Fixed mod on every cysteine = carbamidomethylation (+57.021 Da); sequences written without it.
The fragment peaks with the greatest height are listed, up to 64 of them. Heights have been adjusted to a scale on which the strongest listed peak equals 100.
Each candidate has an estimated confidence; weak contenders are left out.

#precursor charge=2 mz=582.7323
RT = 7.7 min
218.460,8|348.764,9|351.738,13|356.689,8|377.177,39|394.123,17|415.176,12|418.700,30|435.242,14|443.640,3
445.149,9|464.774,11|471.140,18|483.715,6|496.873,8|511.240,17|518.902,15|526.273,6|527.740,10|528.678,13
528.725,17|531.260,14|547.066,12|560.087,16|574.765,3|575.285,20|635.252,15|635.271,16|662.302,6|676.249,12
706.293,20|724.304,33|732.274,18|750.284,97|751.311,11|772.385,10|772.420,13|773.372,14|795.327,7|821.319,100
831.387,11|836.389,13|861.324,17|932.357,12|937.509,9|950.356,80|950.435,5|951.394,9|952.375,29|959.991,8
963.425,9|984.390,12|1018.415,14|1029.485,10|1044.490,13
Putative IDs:
* DVEADEEDSR [0.99]
Calculated mass: 1163.4578 Da; Precursor mass error: -6.7 ppm; Explained intensity: 39%; From protein: Eukaryotic translation initiation factor 2 subunit 2 (EIF2S2, Q5E9D0); Organism: Bos taurus; Measured neutral mass: 1163.450 Da; Stretches of unproven order: D1-V2, D8-R10
Identified fragments: y7+ (821.319); y6+ (750.284); y8+ (950.356); y3+ (377.177); y6-H2O+ (732.274); y5+ (635.271); b4+ (415.176); y8-H2O+ (932.357); int EADE (445.149)

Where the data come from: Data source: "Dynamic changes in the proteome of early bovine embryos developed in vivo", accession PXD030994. Source species: Bos taurus. The study follows proteome changes across preimplantation development of bovine embryos produced in vivo in superovulated, inseminated donor cows. Pools of embryos at successive stages (8-12 cell, morula, compact morula, blastocyst in these runs) were compared by label-free spectral counting, with pairwise comparisons between consecutive stages. Sample details: strain: Holstein (donor dams); material: pooled embryos; setting: developed in vivo; time: blastocyst. Digestion was done with trypsin. Measured on timsTOF Pro.